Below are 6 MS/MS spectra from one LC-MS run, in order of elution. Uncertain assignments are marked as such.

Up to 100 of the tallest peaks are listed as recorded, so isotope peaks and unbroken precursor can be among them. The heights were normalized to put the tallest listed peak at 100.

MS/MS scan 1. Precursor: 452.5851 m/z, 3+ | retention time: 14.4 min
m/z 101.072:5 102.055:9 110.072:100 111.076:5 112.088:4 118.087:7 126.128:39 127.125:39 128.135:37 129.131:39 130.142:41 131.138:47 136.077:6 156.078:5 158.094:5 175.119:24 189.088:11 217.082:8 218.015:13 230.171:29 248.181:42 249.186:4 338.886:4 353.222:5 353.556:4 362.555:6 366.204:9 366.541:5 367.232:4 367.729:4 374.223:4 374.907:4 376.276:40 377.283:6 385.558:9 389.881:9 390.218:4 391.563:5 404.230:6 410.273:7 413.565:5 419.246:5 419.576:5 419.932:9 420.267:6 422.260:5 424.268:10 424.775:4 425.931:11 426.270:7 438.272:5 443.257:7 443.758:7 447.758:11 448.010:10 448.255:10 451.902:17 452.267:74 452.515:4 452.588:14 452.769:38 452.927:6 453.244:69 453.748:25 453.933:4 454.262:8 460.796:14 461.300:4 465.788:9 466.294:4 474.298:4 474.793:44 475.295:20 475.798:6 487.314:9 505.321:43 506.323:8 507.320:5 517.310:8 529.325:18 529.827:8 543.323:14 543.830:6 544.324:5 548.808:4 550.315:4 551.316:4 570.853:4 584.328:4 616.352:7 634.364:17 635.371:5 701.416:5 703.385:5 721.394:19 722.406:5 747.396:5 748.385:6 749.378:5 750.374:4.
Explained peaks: none
Proposed peptide: unidentified

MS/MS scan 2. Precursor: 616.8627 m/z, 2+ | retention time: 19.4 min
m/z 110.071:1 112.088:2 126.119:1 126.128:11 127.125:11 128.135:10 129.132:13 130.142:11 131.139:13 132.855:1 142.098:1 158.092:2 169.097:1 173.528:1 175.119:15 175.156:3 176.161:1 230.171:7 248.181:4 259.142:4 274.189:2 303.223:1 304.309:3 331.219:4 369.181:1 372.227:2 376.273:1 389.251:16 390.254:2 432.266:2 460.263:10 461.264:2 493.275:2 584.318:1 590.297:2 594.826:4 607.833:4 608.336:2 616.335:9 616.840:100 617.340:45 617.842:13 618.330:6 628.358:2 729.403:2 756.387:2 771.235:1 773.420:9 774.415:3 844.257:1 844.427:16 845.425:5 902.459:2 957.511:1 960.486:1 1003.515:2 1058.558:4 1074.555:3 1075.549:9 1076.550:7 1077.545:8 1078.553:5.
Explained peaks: none
Proposed peptide: unidentified

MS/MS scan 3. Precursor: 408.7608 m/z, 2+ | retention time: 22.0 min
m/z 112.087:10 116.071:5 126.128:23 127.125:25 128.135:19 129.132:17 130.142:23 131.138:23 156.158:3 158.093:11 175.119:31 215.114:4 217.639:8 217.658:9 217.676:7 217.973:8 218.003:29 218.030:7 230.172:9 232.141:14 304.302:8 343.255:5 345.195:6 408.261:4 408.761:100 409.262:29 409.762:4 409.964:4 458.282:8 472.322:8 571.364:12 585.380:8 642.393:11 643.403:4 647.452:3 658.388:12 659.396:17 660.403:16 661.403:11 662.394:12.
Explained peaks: none
Proposed peptide: not identified

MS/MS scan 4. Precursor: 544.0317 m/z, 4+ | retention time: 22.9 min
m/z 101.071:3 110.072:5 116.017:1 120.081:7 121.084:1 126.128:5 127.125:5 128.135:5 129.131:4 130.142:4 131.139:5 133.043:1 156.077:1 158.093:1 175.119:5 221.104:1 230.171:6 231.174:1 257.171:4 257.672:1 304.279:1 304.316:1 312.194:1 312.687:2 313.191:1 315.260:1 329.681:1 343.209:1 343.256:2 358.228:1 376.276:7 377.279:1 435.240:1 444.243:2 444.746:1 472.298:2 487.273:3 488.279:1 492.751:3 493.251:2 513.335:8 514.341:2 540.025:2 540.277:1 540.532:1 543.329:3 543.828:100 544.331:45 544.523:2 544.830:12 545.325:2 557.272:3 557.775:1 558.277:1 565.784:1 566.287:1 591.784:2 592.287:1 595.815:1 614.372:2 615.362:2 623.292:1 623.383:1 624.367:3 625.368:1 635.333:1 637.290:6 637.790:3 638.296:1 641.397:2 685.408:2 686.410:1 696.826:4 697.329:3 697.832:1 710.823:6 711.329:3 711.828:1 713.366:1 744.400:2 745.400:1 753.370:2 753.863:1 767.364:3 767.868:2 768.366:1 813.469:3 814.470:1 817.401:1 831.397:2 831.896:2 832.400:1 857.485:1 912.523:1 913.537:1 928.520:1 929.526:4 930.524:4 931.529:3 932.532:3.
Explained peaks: none
Proposed peptide: no reliable match

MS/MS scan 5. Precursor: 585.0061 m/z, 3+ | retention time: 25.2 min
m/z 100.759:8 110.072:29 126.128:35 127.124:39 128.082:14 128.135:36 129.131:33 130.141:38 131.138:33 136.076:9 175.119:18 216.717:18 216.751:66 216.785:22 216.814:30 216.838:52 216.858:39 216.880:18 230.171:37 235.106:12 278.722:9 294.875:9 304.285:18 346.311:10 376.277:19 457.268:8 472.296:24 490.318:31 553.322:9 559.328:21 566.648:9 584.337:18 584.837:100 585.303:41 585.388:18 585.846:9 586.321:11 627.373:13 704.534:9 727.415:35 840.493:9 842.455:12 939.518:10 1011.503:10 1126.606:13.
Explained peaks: 376.277 -> y_1+ +K[TMT6plex] | 490.318 -> y_2+ +N | 627.373 -> y_3+ +H | 842.455 -> y_5+ +TN | 559.328 -> b_3+ +[TMT6plex]-LSE | 727.415 -> b_5+ +PA | 840.493 -> b_6+ +I | 1126.606 -> b_9+ +ATN | 110.072 -> Imm-H | 230.171 -> tag ion | 126.128 -> reporter ion | 127.124 -> reporter ion | 128.135 -> reporter ion | 129.131 -> reporter ion | 130.141 -> reporter ion | 131.138 -> reporter ion
Proposed peptide: [TMT6plex]-LSEPAIATNHNK[TMT6plex], 95%
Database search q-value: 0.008 | Stretches of unproven order: L1-E3, P4-A5, T8-N9

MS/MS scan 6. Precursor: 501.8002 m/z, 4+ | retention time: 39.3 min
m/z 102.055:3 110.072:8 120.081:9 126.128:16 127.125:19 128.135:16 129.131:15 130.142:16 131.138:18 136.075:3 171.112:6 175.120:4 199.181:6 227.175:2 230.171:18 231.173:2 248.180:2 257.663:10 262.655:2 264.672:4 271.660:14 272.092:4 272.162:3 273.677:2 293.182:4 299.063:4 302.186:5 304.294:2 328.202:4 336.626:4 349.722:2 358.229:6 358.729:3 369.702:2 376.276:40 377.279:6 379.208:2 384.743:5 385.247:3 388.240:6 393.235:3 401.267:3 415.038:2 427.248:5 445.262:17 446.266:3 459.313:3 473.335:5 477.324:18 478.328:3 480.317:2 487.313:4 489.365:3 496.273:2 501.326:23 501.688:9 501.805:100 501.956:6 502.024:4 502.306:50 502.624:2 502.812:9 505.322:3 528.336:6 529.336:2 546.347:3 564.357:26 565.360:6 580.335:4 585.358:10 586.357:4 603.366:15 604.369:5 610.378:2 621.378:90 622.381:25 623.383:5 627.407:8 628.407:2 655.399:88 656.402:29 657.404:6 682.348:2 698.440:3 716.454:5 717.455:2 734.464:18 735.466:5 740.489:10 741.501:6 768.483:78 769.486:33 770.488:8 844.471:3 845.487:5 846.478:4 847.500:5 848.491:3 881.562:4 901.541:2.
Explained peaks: none
Proposed peptide: no peptide assigned
Some peaks fit a peptide that may have been co-isolated: [TMT6plex]-QSPLLIGSTK[TMT6plex], 3+, precursor 501.32. Ions: 376.276 -> y_1+ | 445.262 -> b_2+ | 477.324 -> y_2+ | 564.357 -> y_3+ | 621.378 -> y_4+ | 655.399 -> b_4+ | 734.464 -> y_5+ | 768.483 -> b_5+ | 881.562 -> b_6+

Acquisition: The biological source of the sample is Rattus norvegicus. Conditions of this sample: material: adenohypophysis; multiplexed conditions: negative control and GnRH (gonadorelin) treated. The digest was prepared with trypsin. Instrument used: Q Exactive HF. Fragmentation used: HCD.